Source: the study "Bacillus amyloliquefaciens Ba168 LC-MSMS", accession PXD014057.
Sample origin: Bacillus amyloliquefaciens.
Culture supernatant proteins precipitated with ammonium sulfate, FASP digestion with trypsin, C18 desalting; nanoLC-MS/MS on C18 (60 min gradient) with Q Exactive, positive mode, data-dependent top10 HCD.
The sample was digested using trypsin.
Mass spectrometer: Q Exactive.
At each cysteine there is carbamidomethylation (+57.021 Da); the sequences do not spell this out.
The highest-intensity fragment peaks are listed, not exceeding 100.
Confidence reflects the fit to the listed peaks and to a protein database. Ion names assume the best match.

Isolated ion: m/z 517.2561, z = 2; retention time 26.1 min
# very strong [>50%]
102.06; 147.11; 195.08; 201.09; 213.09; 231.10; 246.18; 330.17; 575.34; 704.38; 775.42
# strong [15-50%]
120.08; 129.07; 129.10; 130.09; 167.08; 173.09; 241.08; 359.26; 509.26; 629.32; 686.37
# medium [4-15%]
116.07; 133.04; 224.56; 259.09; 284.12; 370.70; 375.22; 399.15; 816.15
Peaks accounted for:
* 147.11 = y1
* 575.34 = y5
* 102.06 = a1
* 231.10 = a2
* 775.42 = y7
* 246.18 = y2
* 704.38 = y6
* 201.09 = int EA
* 330.17 = int TDL
* 130.09 = y1-NH3
* 241.08 = b2-H2O
* 173.09 = int EA-CO
* 359.26 = y3
* 686.37 = y6-H2O
* 129.10 = y1-H2O
* 259.09 = b2
Matches:
1. EEAETDLVK - secure, 99%
Formula: C43H72N10O19
Monoisotopic mass: 1032.4975 Da
Precursor mass error: +0.1 ppm
Cleavages seen: 6 of 8
Protein's organism: Bacillus amyloliquefaciens
Measured neutral mass: 1032.498 Da